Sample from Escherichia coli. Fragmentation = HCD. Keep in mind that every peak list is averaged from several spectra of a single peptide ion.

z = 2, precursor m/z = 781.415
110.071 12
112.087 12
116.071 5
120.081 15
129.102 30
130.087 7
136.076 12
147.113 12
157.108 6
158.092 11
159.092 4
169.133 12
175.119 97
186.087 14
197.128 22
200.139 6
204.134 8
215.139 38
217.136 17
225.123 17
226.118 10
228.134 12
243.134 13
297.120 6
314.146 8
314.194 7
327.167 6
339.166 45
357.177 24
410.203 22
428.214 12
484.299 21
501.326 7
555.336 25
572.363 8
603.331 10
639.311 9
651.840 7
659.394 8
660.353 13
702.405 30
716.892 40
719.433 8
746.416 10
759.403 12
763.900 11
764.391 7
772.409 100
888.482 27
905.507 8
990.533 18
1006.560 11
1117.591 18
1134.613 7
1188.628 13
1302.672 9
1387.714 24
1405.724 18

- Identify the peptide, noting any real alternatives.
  {"ELNAQTWFAGLRR": "99%"}

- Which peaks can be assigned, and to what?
  R-NH3 immonium (112.087) | F immonium (120.081) | y1-H2O+ (157.108) | y1-NH3+ (158.092) | W immonium (159.092) | y1+ (175.119) | internal NA (186.087) | internal LN-CO (200.139) | a2+ (215.139) | b2-H2O+ (225.123) | internal LN (228.134) | b2+ (243.134) | internal NAQ (314.146) | y2-NH3+ (314.194) | b3-H2O+ (339.166) | b3+ (357.177) | b4-H2O+ (410.203) | b4+ (428.214) | y4-NH3+ (484.299) | y4+ (501.326) | y5-NH3+ (555.336) | y5+ (572.363) | y10++ (603.331) | b6-H2O+ (639.311) | y11-NH3++ (651.840) | y11++ (660.353) | y6-NH3+ (702.405) | y12++ (716.892) | y6+ (719.433) | parent-H2O++ (772.409) | y7-NH3+ (888.482) | y7+ (905.507) | y8+ (1006.560) | y9-NH3+ (1117.591) | y9+ (1134.613) | y10-NH3+ (1188.628) | y11-NH3+ (1302.672) | b12+ (1387.714)

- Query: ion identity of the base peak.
  What appears at m/z 772.409 is parent-H2O++, namely the whole peptide after loss of water.

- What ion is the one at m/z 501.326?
  The identity of the m/z 501.326 peak is y4+: the last 4 residues (GLRR), charge 1+.

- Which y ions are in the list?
  y1, y4, y5, y6, y7, y8, y9, y10, y11 and y12.